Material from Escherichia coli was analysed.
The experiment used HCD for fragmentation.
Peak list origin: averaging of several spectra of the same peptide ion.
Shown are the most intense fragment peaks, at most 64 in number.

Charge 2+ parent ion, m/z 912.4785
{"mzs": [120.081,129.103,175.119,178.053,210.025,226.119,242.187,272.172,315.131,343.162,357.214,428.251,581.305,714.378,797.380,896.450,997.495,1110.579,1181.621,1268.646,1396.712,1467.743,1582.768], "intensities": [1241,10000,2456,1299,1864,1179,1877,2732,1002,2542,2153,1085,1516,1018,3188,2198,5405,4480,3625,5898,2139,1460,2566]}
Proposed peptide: LKDAQSALTVSETTFGR (99%)
Modified residues: none
Elemental formula: C78H130N22O28
Backbone bonds with an ion: 11 of 16
Organism: Escherichia coli
Order not fixed by the main ion series: L1-K2, S11-E12, T13-G16
Peak labels: imm(F) (120.081); y1+ (175.119); b2+ (242.187); internal DAQ (315.131); b3+ (357.214); b4+ (428.251); y5+ (581.305); b7+ (714.378); y7+ (797.380); y8+ (896.450); y9+ (997.495); y10+ (1110.579); y11+ (1181.621); y12+ (1268.646); y13+ (1396.712); y14+ (1467.743); y15+ (1582.768)